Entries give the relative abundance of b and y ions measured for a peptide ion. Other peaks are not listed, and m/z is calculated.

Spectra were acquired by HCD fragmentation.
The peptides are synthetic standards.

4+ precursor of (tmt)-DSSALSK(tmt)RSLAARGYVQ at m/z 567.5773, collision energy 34
[
* m/z 147.076, intensity 1000, ann y1
* m/z 246.145, intensity 227, ann y2
* m/z 345.197, intensity 364, ann b1
* m/z 435.263, intensity 545, ann b8+++
* m/z 464.273, intensity 182, ann b9+++
* m/z 501.968, intensity 45, ann b10+++
* m/z 519.261, intensity 227, ann b3
* m/z 525.647, intensity 136, ann b11+++
* m/z 549.326, intensity 182, ann b12+++
* m/z 560.815, intensity 136, ann y10++
* m/z 574.340, intensity 182, ann b7++
* m/z 583.683, intensity 45, ann y14+++
* m/z 590.298, intensity 682, ann b4
* m/z 601.360, intensity 91, ann b13+++
* m/z 612.693, intensity 45, ann y15+++
* m/z 641.704, intensity 727, ann y16+++
* m/z 652.390, intensity 45, ann b8++
* m/z 674.721, intensity 136, ann b15+++
* m/z 703.382, intensity 182, ann b5
* m/z 707.744, intensity 136, ann b16+++
* m/z 764.405, intensity 227, ann y7
* m/z 877.489, intensity 91, ann y8
* m/z 964.521, intensity 182, ann y9
]

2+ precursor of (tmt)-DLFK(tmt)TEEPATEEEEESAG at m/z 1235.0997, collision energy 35
[
* m/z 147.076, intensity 80, ann y2
* m/z 234.108, intensity 80, ann y3
* m/z 345.197, intensity 747, ann b1
* m/z 458.281, intensity 307, ann b2
* m/z 605.350, intensity 267, ann b3
* m/z 621.236, intensity 40, ann y6
* m/z 745.419, intensity 680, ann b9++
* m/z 750.279, intensity 13, ann y7
* m/z 795.943, intensity 467, ann b10++
* m/z 860.464, intensity 893, ann b11++
* m/z 924.985, intensity 947, ann b12++
* m/z 962.608, intensity 320, ann b4
* m/z 989.507, intensity 1000, ann b13++
* m/z 1054.028, intensity 893, ann b14++
* m/z 1063.655, intensity 120, ann b5
* m/z 1118.549, intensity 667, ann b15++
* m/z 1148.459, intensity 67, ann y11
* m/z 1162.065, intensity 253, ann b16++
* m/z 1192.698, intensity 400, ann b6
* m/z 1197.584, intensity 67, ann b17++
* m/z 1321.740, intensity 680, ann b7
* m/z 1418.793, intensity 40, ann b8
* m/z 1489.830, intensity 107, ann b9
* m/z 1590.878, intensity 53, ann b10
* m/z 1719.921, intensity 67, ann b11
* m/z 1848.963, intensity 27, ann b12
* m/z 1978.006, intensity 13, ann b13
]

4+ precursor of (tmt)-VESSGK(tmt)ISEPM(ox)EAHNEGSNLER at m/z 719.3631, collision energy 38
[
* m/z 175.119, intensity 290, ann y1
* m/z 304.162, intensity 40, ann y2
* m/z 329.239, intensity 80, ann b1
* m/z 417.246, intensity 30, ann y3
* m/z 458.281, intensity 70, ann b2
* m/z 523.816, intensity 210, ann b6++
* m/z 528.247, intensity 390, ann y9++
* m/z 531.289, intensity 30, ann y4
* m/z 545.313, intensity 20, ann b3
* m/z 563.765, intensity 130, ann y10++
* m/z 580.358, intensity 200, ann b7++
* m/z 618.321, intensity 40, ann y5
* m/z 623.874, intensity 180, ann b8++
* m/z 628.287, intensity 20, ann y11++
* m/z 632.345, intensity 40, ann b4
* m/z 653.008, intensity 50, ann b14+++
* m/z 675.342, intensity 320, ann y6
* m/z 688.395, intensity 1000, ann b9++
* m/z 691.023, intensity 60, ann b15+++
* m/z 734.037, intensity 30, ann b16+++
* m/z 736.922, intensity 50, ann b10++
* m/z 750.331, intensity 60, ann y13++
* m/z 753.044, intensity 10, ann b17+++
* m/z 804.385, intensity 230, ann y7
* m/z 806.390, intensity 20, ann y20+++
* m/z 810.439, intensity 60, ann b11++
* m/z 820.069, intensity 30, ann b19+++
* m/z 857.764, intensity 10, ann b20+++
* m/z 874.961, intensity 100, ann b12++
* m/z 900.778, intensity 20, ann b21+++
* m/z 910.479, intensity 90, ann b13++
* m/z 918.428, intensity 440, ann y8
* m/z 1055.486, intensity 120, ann y9
* m/z 1126.524, intensity 30, ann y10
* m/z 1255.566, intensity 10, ann y11
* m/z 1375.783, intensity 10, ann b9
]

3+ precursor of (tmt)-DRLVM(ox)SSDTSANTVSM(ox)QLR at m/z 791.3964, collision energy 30
[
* m/z 175.119, intensity 180, ann y1
* m/z 251.153, intensity 50, ann b2++
* m/z 288.203, intensity 20, ann y2
* m/z 345.197, intensity 70, ann b1
* m/z 416.262, intensity 70, ann y3
* m/z 430.747, intensity 80, ann b5++
* m/z 474.263, intensity 30, ann b6++
* m/z 517.779, intensity 40, ann b7++
* m/z 518.266, intensity 30, ann y9++
* m/z 563.297, intensity 20, ann y4
* m/z 575.292, intensity 630, ann b8++
* m/z 625.816, intensity 110, ann b9++
* m/z 650.329, intensity 240, ann y5
* m/z 669.332, intensity 160, ann b10++
* m/z 704.851, intensity 240, ann b11++
* m/z 749.397, intensity 1000, ann y6
* m/z 761.872, intensity 230, ann b12++
* m/z 812.396, intensity 170, ann b13++
* m/z 850.445, intensity 100, ann y7
* m/z 861.930, intensity 100, ann b14++
* m/z 905.446, intensity 50, ann b15++
* m/z 964.488, intensity 180, ann y8
* m/z 1035.525, intensity 130, ann y9
* m/z 1042.993, intensity 40, ann b17++
* m/z 1099.535, intensity 40, ann b18++
* m/z 1122.557, intensity 110, ann y10
* m/z 1149.577, intensity 50, ann b8
* m/z 1223.605, intensity 190, ann y11
* m/z 1338.632, intensity 40, ann y12
]

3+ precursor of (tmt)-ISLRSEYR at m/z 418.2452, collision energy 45
[
* m/z 175.119, intensity 1000, ann y1
* m/z 338.182, intensity 980, ann y2
* m/z 343.254, intensity 820, ann b1
* m/z 350.239, intensity 190, ann b4++
* m/z 393.755, intensity 40, ann b5++
* m/z 430.286, intensity 910, ann b2
* m/z 455.741, intensity 70, ann y7++
* m/z 458.277, intensity 90, ann b6++
* m/z 467.225, intensity 110, ann y3
* m/z 543.370, intensity 120, ann b3
* m/z 554.257, intensity 410, ann y4
]

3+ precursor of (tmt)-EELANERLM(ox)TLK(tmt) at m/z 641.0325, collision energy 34
[
* m/z 359.213, intensity 428, ann b1
* m/z 376.276, intensity 857, ann y1
* m/z 488.255, intensity 571, ann b2
* m/z 489.360, intensity 1000, ann y2
* m/z 503.818, intensity 428, ann y6++
* m/z 536.285, intensity 714, ann b7++
* m/z 590.407, intensity 857, ann y3
* m/z 601.339, intensity 428, ann b3
* m/z 660.879, intensity 286, ann y9++
* m/z 672.377, intensity 571, ann b4
* m/z 717.421, intensity 428, ann y10++
* m/z 737.443, intensity 143, ann y4
* m/z 773.411, intensity 143, ann b11++
* m/z 781.942, intensity 286, ann y11++
* m/z 786.419, intensity 286, ann b5
* m/z 915.462, intensity 428, ann b6
]

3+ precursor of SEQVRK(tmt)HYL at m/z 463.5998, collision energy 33
[
* m/z 132.102, intensity 40, ann y1
* m/z 217.082, intensity 180, ann b2
* m/z 295.165, intensity 160, ann y2
* m/z 345.140, intensity 40, ann b3
* m/z 473.295, intensity 130, ann y5++
* m/z 479.288, intensity 140, ann b6++
* m/z 522.829, intensity 330, ann y6++
* m/z 547.817, intensity 930, ann b7++
* m/z 586.859, intensity 1000, ann y7++
* m/z 629.349, intensity 80, ann b8++
* m/z 651.380, intensity 300, ann y8++
]

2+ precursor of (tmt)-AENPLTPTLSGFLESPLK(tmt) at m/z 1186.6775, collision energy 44
[
* m/z 301.207, intensity 420, ann b1
* m/z 376.276, intensity 490, ann y1
* m/z 430.250, intensity 710, ann b2
* m/z 489.360, intensity 70, ann y2
* m/z 544.293, intensity 1000, ann b3
* m/z 586.413, intensity 520, ann y3
* m/z 641.346, intensity 470, ann b4
* m/z 673.445, intensity 280, ann y4
* m/z 754.430, intensity 350, ann b5
* m/z 802.487, intensity 90, ann y5
* m/z 855.477, intensity 220, ann b6
* m/z 915.571, intensity 40, ann y6
* m/z 1053.578, intensity 30, ann b8
* m/z 1119.661, intensity 30, ann y8
* m/z 1206.693, intensity 50, ann y9
* m/z 1517.878, intensity 40, ann y12
]